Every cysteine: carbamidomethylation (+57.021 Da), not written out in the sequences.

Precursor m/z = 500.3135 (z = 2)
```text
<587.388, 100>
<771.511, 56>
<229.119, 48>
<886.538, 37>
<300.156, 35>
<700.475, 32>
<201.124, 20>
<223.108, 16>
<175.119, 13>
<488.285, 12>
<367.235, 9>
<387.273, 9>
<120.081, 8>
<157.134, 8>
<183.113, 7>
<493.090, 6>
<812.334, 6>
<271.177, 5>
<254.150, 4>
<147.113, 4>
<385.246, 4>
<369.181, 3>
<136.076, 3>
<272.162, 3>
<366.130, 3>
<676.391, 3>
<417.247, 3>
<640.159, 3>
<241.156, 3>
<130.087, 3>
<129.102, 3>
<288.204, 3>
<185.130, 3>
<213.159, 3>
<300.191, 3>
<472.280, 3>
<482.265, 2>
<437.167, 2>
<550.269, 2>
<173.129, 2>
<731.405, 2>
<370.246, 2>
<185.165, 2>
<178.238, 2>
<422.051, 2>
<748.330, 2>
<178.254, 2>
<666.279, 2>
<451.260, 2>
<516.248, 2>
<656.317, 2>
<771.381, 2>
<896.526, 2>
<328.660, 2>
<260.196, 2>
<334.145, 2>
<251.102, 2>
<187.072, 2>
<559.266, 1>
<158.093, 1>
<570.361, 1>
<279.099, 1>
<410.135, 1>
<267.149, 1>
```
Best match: LDAISIVLR, 99%
Theoretical neutral mass: 998.6124 Da
Mass error: +0.0 ppm
Explained intensity: 73%
Backbone bonds with an ion: 7 of 8
Protein match: G domain-containing protein (C18B2.5, H2KYV3)
Measured neutral mass: 998.612 Da
Peaks accounted for:
175.119: y1
288.204: y2
387.273: y3
587.388: y5
700.475: y6
771.511: y7
886.538: y8
229.119: b2
300.156: b3
158.093: y1-NH3
271.177: y2-NH3
370.246: y3-NH3
570.361: y5-NH3
482.265: b5-H2O
201.124: a2
272.162: a3
157.134: int. AI-CO
185.130: int. AI
185.165: int. IV-CO
187.072: int. DA
213.159: int. IV
300.191: int. SIV
385.246: int. AISI

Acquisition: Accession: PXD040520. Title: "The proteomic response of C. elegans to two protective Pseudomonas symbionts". Source species: Caenorhabditis elegans. Sample details: material: whole body; genotype: wild type; treatment: Escherichia coli OP50 (control); time: 12 h post L4 (young adult); medium: peptone-free medium plates. Peptides were produced with trypsin as the protease. Spectra were acquired by HCD fragmentation; the instrument was Orbitrap Fusion Lumos.